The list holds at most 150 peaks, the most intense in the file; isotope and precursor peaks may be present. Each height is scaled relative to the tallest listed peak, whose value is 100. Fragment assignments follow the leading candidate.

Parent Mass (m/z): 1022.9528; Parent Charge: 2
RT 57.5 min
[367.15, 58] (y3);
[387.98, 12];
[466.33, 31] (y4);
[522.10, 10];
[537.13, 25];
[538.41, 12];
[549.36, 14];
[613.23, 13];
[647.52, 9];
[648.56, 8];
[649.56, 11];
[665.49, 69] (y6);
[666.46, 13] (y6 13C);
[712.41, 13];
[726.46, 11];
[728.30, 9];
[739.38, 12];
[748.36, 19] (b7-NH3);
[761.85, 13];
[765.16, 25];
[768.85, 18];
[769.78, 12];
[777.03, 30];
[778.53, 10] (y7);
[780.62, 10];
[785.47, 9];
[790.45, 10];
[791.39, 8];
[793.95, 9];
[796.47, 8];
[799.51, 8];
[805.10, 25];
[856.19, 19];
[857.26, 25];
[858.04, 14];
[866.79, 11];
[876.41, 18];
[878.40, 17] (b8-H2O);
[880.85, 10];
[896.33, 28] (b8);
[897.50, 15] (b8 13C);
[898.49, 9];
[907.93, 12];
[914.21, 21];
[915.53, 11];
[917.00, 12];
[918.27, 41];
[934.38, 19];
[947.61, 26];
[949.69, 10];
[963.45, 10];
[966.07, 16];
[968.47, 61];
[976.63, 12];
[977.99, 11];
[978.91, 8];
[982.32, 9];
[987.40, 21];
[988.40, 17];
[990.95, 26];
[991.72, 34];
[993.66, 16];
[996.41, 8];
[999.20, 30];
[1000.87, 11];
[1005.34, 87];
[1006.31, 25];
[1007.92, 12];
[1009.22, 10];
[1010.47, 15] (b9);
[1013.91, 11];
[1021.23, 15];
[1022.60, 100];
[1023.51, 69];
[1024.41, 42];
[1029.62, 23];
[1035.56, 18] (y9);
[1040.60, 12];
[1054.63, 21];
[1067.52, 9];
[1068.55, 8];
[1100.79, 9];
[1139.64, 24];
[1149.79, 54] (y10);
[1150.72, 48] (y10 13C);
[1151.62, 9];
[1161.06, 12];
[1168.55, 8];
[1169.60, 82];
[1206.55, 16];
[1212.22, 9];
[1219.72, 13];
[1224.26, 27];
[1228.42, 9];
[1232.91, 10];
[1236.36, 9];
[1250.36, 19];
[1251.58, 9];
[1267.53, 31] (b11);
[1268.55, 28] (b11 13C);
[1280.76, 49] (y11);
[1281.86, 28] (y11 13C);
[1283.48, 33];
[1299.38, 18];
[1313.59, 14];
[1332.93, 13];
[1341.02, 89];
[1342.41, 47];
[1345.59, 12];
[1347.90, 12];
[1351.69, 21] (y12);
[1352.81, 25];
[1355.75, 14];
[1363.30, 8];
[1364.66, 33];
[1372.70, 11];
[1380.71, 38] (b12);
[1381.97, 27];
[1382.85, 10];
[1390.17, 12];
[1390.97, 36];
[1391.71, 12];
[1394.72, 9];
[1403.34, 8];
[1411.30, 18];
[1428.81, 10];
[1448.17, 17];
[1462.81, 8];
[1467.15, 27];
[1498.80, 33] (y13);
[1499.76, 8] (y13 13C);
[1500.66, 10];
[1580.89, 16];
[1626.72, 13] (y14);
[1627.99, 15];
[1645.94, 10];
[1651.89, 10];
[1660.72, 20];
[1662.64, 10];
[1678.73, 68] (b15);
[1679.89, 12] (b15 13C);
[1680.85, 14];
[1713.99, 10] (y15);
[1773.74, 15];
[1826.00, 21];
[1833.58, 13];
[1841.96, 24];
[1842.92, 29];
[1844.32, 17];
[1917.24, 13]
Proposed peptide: DTDSQM(ox)AMNQEIQAVYGK, probability 99%
Chemical formula: C83H133N23O33S2
Error: +1.6 ppm
Share of listed intensity explained: 24%
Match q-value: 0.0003
Taxon: Butyrivibrio fibrisolvens
Measured neutral mass: 2043.891 Da

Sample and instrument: Pellets sonicated, supernatant proteins enriched with StrataClean beads; SDS-PAGE lanes cut and in-gel digested (pairwise pellets: S-Trap plus basic pH RP fractionation). C18 nanoLC 100 min gradient, CID on LTQ Orbitrap, Orbitrap Velos Pro or Orbitrap Elite. Cleaved with trypsin. Ion dissociation was performed by CID. Fragments were measured at unit resolution, so match them within 0.5 m/z.